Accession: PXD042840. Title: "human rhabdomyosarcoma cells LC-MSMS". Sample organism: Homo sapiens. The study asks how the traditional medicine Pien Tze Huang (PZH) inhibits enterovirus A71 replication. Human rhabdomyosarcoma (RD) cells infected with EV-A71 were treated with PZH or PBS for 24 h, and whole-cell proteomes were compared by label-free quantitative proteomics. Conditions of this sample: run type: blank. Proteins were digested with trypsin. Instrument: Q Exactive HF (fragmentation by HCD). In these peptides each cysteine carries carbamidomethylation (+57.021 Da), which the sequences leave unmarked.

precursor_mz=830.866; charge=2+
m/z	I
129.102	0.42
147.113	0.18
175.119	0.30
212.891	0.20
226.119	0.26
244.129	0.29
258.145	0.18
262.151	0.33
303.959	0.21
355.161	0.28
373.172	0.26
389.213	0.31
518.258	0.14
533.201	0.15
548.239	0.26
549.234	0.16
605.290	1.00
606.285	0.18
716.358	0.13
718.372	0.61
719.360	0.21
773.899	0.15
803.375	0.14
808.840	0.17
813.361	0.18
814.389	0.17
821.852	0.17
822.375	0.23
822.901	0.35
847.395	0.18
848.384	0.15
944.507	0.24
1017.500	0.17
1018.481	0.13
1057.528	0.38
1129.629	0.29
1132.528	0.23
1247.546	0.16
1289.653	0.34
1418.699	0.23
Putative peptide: GGGGGQDN[+0.9840]GLEGLGNDSR
Probability: 85%
Close rivals: none of these (confidence 15%)
PTMs: deamidation on N8
Share of listed intensity explained: 18%
Protein: U1 small nuclear ribonucleoprotein 70 kDa (SNRNP70, P08621)
Position in protein: 394-411
Species: Homo sapiens
Observed mass: 1659.717 Da
Order taken from the database: G1-Q6, G9-L10, E11-L13, G14-D16
Ions assigned: 175.119 = y1; 262.151 = y2; 548.239 = y5; 847.395 = y8; 1017.500 = y10; 1132.528 = y11; 1247.546 = y12; 821.852 = precursor-H2O(2+)